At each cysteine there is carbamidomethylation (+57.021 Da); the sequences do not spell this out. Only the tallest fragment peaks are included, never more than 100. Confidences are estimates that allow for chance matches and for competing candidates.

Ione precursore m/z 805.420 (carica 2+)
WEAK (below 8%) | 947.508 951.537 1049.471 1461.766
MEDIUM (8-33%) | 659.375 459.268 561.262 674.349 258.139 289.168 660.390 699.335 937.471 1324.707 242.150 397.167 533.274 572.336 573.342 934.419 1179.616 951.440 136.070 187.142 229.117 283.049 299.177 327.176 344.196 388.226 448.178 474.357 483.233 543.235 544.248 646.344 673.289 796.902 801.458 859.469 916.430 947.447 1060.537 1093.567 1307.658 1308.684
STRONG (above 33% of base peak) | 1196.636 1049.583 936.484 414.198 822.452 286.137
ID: DGLQFINYSLAVNR (confidence 99%)
Chemical formula: C72H112N20O22
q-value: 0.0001
Precursor neutral mass: 1608.825 Da
Interpreted peaks: 388.226 = y3 | 459.268 = y4 | 659.375 = y6 | 822.452 = y7 | 936.484 = y8 | 1049.583 = y9 | 1196.636 = y10 | 1324.707 = y11 | 286.137 = b3 | 414.198 = b4 | 561.262 = b5 | 674.349 = b6 | 951.440 = b8 | 1179.616 = y10-NH3 | 1307.658 = y11-NH3 | 397.167 = b4-NH3 | 544.248 = b5-NH3 | 934.419 = b8-NH3 | 258.139 = a3 | 796.902 = prec-NH3++ | 242.150 = int(LQ)

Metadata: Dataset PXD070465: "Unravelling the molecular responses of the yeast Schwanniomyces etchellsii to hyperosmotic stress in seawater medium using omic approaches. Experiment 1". Enzymatic digestion was performed using trypsin. Acquisition was done on TripleTOF 6600+.